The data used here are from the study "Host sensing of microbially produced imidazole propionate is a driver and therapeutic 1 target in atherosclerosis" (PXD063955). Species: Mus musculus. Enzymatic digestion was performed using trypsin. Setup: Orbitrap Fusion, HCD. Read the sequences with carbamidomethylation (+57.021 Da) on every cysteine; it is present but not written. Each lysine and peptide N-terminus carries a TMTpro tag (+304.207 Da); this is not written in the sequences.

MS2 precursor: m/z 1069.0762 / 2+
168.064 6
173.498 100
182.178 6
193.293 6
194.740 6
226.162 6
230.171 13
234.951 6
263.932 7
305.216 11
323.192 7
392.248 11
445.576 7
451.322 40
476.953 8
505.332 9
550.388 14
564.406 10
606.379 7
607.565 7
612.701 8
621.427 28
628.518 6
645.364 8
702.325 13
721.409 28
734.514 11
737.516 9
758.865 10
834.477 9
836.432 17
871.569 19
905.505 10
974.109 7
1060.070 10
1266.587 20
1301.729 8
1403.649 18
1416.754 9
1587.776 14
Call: SLTN[+0.9840]DWEDHLAVK [firm]
PTMs: deamidation on N4; Precursor mass error: +1.4 ppm; Bonds covered: 10 of 12; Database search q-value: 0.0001; Source protein: Heat shock protein HSP 90-beta (Hsp90ab1, P11499); Location: 307-319; Neutral mass: 2136.138 Da; Residues whose order the peaks leave open: W6-D8
Identified fragments: 451.322 -> y(1), 621.427 -> y(3), 721.409 -> b(4), 1266.587 -> b(8), 871.569 -> y(5), 1403.649 -> b(9), 836.432 -> b(5), 1587.776 -> b(11), 550.388 -> y(2), 702.325 -> b(9)++, 734.514 -> y(4), 305.216 -> whole tag, 392.248 -> b(1), 758.865 -> b(10)++, 1060.070 -> precursor-H2O++, 505.332 -> b(2), 1416.754 -> y(9), 1301.729 -> y(8), 606.379 -> b(3)